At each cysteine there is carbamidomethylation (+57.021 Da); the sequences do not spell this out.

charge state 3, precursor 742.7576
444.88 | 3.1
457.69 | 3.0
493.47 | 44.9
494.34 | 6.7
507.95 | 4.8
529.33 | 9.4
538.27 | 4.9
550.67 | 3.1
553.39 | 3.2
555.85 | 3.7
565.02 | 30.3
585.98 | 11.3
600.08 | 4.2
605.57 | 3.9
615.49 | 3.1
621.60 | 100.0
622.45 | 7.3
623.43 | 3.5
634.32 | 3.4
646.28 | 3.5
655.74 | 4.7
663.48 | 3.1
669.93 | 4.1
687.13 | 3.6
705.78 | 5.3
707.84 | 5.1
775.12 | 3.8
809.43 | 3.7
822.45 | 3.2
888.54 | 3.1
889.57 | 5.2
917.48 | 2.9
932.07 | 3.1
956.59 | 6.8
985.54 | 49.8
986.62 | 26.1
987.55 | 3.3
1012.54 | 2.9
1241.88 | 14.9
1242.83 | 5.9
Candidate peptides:
  VKPHFHVVLAIPPLNLSCGK, 0.90
Modifications: only the fixed ones; Elemental formula: C104H168N28O24S; Monoisotopic mass: 2225.2507 Da; Share of listed intensity explained: 72%; Bonds covered: 7 of 19; Precursor neutral mass: 2225.251 Da; Residues whose order the peaks leave open: V1-F5, H6-L9, P13-L14, N15-S17, C18-K20
Fragment ions:
* 621.60 = b11++
* 985.54 = y9
* 493.47 = y9++
* 565.02 = b10++
* 986.62 = y9 isotope
* 1241.88 = b11
* 529.33 = b9++
* 1242.83 = b11 isotope
* 669.93 = b12++
* 775.12 = b14++
* 809.43 = y15++
* 444.88 = y8++
* 932.07 = b17++

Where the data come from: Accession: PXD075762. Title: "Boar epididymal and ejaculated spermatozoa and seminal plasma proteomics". Species of origin: Sus scrofa domesticus. The study characterises the proteomes of boar epididymal spermatozoa, ejaculated spermatozoa and seminal plasma to identify seminal plasma proteins bound to ejaculated sperm. Pooled samples from several boars were separated by SDS-PAGE into 20 gel bands each, and each band was analysed by nanoLC-MS/MS, in technical triplicate for the sperm samples. Sample conditions: strain: Pietrain; material: ejaculated spermatozoa; health: mature fertile; fraction: gel band 18; extract: SDS extraction, SDS-PAGE in-gel tryptic digest. For digestion, trypsin was used. Peptides were fragmented with CID and the spectra were recorded on LTQ Orbitrap Velos. Expect fragment mass errors of up to 0.5 m/z.